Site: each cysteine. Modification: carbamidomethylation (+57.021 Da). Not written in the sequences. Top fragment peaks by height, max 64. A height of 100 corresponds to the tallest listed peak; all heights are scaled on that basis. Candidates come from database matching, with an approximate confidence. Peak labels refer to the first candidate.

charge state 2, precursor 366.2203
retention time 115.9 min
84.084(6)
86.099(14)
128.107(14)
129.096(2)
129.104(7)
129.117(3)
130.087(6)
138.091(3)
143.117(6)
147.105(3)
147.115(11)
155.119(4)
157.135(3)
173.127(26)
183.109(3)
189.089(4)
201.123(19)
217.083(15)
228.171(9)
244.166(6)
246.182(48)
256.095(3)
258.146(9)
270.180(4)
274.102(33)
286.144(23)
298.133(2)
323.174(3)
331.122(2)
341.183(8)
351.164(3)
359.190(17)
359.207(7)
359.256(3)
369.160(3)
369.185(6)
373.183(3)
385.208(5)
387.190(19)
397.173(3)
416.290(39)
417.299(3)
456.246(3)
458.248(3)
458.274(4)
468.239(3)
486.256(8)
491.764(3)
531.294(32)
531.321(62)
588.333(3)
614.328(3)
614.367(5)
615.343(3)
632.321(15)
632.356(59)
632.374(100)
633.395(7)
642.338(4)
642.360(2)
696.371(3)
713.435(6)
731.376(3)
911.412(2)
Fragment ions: y1 (147.115) | y2 (246.182) | y3 (359.256) | y4 (416.290) | y5 (531.321) | y6 (632.356) | b2 (201.123) | b4 (373.183) | b5 (486.256) | y1-H2O (129.104) | y1-NH3 (130.087) | y2-H2O (228.171) | y6-H2O (614.367) | y6-NH3 (615.343) | b2-H2O (183.109) | b3-H2O (298.133) | b5-H2O (468.239) | a2 (173.127) | internal TD-CO (189.089) | internal TD (217.083) | internal TDG-H2O (256.095) | internal GIV (270.180) | internal TDG (274.102) | internal DGI (286.144) | internal DGIV (385.208) | internal TDGI (387.190) | imm(K-NH3) (84.084) | imm(L/I) (86.099) | y4 isotope (417.299)
Peptide candidates:
#1 VTDGIVK (prob. 99%)
Modified residues: none
Chemical formula: C32H58N8O11
Calculated mass: 730.4225 Da
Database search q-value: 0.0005
Precursor neutral mass: 730.426 Da

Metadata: Source species: Xenopus laevis. Protease: trypsin.